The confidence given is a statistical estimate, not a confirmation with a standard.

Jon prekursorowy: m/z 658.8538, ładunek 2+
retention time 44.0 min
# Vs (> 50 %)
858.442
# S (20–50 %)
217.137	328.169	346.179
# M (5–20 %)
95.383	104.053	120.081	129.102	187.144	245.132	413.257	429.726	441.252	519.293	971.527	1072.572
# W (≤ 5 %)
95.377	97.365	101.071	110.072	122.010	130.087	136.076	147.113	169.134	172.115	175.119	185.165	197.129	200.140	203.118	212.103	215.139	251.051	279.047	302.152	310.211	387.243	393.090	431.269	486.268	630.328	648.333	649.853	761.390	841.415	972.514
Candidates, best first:
1. MLTIPNQSSVAR | near certain
Theoretical neutral mass: 1315.6918 Da; Precursor error: +0.9 ppm; Share of listed intensity explained: 81%; Bonds covered: 6 of 11; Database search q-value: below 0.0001; From protein: NADPH-dependent FMN reductase ArsH (Pden_3133, A1B6S0); Observed mass: 1315.693 Da
Explained peaks: [(101.071, "immonium Q"), (104.053, "immonium M"), (175.119, "y1"), (187.144, "internal LT-CO"), (197.129, "internal LT-H2O"), (212.103, "internal PN"), (215.139, "internal LT"), (217.137, "a2"), (245.132, "b2"), (328.169, "b3-H2O"), (346.179, "b3"), (429.726, "y8++"), (441.252, "b4-H2O"), (486.268, "y9++"), (519.293, "y5"), (649.853, "prec-H2O++"), (761.390, "y7"), (841.415, "y8-NH3"), (858.442, "y8"), (971.527, "y9"), (1072.572, "y10")]

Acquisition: In terms of species, the sample is from Paracoccus denitrificans SD1. Sample conditions: material: cells. Peptides were generated by digestion with trypsin. Acquisition: HCD on Orbitrap Exploris 480.